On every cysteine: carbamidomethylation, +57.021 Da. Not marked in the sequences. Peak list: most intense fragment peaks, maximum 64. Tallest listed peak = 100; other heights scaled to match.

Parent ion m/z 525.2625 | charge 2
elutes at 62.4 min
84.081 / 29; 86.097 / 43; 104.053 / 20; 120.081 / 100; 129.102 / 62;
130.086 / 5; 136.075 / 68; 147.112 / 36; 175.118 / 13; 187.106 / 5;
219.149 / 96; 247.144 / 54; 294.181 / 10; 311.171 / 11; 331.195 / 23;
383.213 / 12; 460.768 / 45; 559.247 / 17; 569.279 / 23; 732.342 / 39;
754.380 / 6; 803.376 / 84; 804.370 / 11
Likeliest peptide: VFAYADAHR, very strong, 99%
Monoisotopic mass: 1048.5090 Da | Precursor error: +1.4 ppm | Share of listed intensity explained: 60% | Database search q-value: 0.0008 | Order not fixed by the main ion series: V1-F2, A5-D6, A7-H8
Fragment matches: 120.081 -> imm. F; 136.075 -> imm. Y; 175.118 -> y1; 219.149 -> a2; 247.144 -> b2; 383.213 -> y3; 569.279 -> y5; 732.342 -> y6; 803.376 -> y7

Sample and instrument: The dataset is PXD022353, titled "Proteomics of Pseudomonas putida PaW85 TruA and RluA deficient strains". The sample was obtained from Pseudomonas putida KT2440. Sample conditions: strain: PaW85 (KT2440 isogenic); material: whole cells; genotype: truA deletion; medium: M9 glucose + casamino acids; time: mid-log phase. The protease here was trypsin. Acquisition was done on LTQ Orbitrap XL.